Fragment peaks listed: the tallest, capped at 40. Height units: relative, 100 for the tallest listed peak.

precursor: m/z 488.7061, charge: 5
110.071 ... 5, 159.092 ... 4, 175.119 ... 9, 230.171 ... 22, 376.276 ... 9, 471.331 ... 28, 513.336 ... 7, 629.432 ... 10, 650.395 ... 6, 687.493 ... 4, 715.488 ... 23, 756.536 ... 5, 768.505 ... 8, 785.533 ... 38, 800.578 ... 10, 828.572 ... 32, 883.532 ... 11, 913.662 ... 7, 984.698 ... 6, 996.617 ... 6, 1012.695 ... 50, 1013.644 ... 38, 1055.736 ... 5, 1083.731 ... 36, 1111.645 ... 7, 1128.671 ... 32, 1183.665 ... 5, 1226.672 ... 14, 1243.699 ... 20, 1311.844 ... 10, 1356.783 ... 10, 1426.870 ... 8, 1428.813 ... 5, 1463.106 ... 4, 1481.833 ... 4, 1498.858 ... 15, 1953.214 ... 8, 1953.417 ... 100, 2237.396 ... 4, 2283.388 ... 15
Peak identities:
- y1, 175.119
- tag ion, 230.171
- b4^2, 471.331
- y3, 629.432
- a2, 687.493
- b2, 715.488
- y4-17, 768.505
- y4, 785.533
- a3, 800.578
- b3, 828.572
- y5-17, 883.532
- a5, 984.698
- y6-17, 996.617
- b5, 1012.695
- y6, 1013.644
- a6, 1055.736
- b6, 1083.731
- y7-17, 1111.645
- y7, 1128.671
- y8-17, 1226.672
- y8, 1243.699
- b8, 1311.844
- y9, 1356.783
- b9, 1426.870
- y11-17, 1481.833
- y11, 1498.858
Top hit: (+229.16)-QK(+229.16)LLAAIDDIDRPK(+229.16)R
How sure: 0.99
Formula: C100[13C]12H194N27[15N]3O29
Calculated mass: 2438.4942 Da
Mass error: -0.0 ppm
Share of listed intensity explained: 71%
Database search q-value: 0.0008
From protein: Syndetin (VPS50, Q96JG6)
Organism: Homo sapiens

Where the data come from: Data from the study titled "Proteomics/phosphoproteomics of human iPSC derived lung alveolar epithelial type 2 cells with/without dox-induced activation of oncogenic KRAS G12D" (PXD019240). Source species: Homo sapiens. Recorded for this sample: strain: iPSC line with NKX2-1 GFP and SFTPC tdTomato reporters; material: iPSC-derived alveolar epithelial type 2 cells; genotype: doxycycline-inducible KRAS G12D in AAVS1; extract: whole proteome; tmt mix: doxycycline vs vehicle. Proteins were proteolysed with trypsin. Spectra were acquired on Q Exactive HF-X. The peak lists were processed by MaxQuant, which moves fragments of known charge to their 1+ m/z.